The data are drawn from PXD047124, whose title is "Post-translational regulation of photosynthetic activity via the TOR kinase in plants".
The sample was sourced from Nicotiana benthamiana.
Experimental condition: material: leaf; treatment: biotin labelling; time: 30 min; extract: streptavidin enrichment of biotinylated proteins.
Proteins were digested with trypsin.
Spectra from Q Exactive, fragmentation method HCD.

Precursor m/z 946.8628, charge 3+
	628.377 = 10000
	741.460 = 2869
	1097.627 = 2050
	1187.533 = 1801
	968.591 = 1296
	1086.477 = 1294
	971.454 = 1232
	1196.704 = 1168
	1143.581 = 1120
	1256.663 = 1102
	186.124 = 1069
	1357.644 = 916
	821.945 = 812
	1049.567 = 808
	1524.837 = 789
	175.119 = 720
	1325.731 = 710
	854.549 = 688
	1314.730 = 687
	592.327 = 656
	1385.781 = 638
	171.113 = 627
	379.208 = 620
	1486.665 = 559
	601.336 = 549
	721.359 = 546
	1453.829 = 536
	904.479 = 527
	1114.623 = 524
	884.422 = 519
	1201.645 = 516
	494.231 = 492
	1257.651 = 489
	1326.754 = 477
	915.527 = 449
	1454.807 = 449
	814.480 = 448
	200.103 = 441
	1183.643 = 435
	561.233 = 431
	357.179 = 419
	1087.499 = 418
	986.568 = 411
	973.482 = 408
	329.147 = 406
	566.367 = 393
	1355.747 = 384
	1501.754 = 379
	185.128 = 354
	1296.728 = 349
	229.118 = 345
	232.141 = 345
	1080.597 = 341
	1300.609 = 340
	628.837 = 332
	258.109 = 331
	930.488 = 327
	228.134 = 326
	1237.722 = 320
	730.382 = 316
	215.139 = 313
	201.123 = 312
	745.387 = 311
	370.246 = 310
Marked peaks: 628.38 (y6); 741.46 (y7); 1097.63 (y10); 968.59 (y9); 1196.70 (y11); 186.12 (int GK); 821.95 (b16(2+)); 1049.57 (b20(2+)); 1524.84 (y14); 175.12 (y1); 1325.73 (y12); 854.55 (y8); 1314.73 (b13); 592.33 (b12-18(2+)); 1385.78 (b14); 171.11 (int LG); 601.34 (b12(2+)); 1114.62 (b11); 1201.65 (b12); 915.53 (b9); 814.48 (b8); 200.10 (int AQ); 1183.64 (b12-18); 357.18 (int QEV); 986.57 (b10); 329.15 (int AQE); 566.37 (b6); 185.13 (b2); 1296.73 (b13-18); 229.12 (int EV); 1080.60 (y10-17); 258.11 (int QE); 228.13 (int NL); 201.12 (int VT); 370.25 (b4)
Candidate sequences:
1. ALGKPVTFTAQSIAQEVENLIPSGLVR (confidence 99%)
Elemental formula: C127H212N34O39; Calculated monoisotopic mass: 2837.5651 Da; Matched intensity: 66%; Backbone bonds with an ion: 18 of 26; Measured neutral mass: 2837.567 Da; Peptide ends: one end was not made by the enzyme; Order not fixed by the main ion series: A1-L2, G3-K4, P5-V6, T7-F8, P22-V26